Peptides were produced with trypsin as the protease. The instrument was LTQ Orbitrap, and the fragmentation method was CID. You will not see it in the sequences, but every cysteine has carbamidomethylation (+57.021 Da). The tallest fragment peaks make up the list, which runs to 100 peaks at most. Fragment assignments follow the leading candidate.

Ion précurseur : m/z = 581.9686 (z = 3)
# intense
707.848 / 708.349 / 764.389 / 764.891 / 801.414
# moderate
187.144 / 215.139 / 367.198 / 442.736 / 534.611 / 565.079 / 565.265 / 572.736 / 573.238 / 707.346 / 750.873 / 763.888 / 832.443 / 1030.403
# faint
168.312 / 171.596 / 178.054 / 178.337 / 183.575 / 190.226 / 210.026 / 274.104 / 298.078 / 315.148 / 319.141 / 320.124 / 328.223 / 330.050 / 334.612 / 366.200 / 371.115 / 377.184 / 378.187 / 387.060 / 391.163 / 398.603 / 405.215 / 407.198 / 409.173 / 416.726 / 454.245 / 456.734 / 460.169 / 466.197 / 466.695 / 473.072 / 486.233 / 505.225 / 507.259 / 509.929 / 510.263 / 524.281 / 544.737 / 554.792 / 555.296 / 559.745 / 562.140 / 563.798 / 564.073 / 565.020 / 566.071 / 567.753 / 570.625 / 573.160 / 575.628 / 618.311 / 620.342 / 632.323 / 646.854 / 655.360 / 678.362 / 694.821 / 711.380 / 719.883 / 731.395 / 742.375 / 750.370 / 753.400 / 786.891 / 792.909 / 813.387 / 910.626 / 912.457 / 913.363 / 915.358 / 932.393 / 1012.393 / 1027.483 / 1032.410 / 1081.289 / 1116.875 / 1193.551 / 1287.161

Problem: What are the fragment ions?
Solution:
505.225  y4
618.311  y5 +L
731.395  y6 +L
366.200  y6(2+)
832.443  y7 +T
416.726  y7(2+)
655.360  y11(2+)
719.883  y12(2+) +E
801.414  y13(2+) +Y
534.611  y13(3+)
813.387  b7
407.198  b7(2+)
912.457  b8 +V
456.734  b8(2+)
507.259  b9(2+) +T
563.798  b10(2+) +L
620.342  b11(2+) +L
646.854  y11-NH3(2+)
554.792  b10-H2O(2+)
555.296  b10-H2O(2+)+i

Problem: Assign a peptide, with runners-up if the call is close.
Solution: AAYEQHLVTLLNEDK
Reliability: very high, 99%
Other contenders: nothing close